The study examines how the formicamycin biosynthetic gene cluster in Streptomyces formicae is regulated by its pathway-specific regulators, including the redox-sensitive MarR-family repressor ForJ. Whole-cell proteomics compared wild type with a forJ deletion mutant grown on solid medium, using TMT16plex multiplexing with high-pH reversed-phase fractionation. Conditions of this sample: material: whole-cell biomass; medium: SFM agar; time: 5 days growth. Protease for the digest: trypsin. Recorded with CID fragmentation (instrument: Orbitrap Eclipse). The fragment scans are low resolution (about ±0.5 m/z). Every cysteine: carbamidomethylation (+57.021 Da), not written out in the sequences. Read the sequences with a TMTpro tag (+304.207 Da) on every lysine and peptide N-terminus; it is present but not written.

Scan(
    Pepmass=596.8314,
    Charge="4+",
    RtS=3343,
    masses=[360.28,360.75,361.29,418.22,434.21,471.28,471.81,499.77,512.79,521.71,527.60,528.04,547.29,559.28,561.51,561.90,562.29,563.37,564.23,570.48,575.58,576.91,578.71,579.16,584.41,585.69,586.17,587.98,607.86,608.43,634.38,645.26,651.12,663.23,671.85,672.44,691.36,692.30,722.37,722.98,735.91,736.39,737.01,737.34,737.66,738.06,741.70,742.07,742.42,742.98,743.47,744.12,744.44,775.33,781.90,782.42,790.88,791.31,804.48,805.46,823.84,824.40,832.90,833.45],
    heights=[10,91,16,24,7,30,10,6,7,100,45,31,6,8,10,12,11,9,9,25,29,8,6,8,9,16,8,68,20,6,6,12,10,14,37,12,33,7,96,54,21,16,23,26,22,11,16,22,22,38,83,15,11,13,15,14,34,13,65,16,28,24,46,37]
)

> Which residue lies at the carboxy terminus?
Arginine, symbol R.

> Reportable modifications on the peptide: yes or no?
Nope.

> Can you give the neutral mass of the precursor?
A neutral mass of 2383.296 Da follows from (m/z − 1.00728) × 4.

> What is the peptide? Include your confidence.
EVTGIHTQSYEDLKR (99%)

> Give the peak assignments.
{"607.86": "y7²⁺", "671.85": "y8²⁺ +Q", "722.37": "y9²⁺ +T", "790.88": "y10²⁺ +H", "434.21": "b1 +E", "634.38": "b3 +VT", "691.36": "b4 +G", "804.48": "b5 +I", "471.28": "b6²⁺ +H", "521.71": "b7²⁺ +T", "586.17": "b8²⁺ +Q", "775.33": "b11²⁺ +SYE", "832.90": "b12²⁺ +D", "512.79": "b7-H2O²⁺", "576.91": "b8-H2O²⁺", "692.30": "b4 iso1", "805.46": "b5 iso1"}

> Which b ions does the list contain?
b1, b3, b4, b5, b6, b7, b8, b11 and b12.

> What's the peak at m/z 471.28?
m/z: 471.28 | Ion: b6²⁺ | Description: the first 6 residues (EVTGIH), charge 2+

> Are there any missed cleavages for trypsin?
1; cleavage was missed after K14.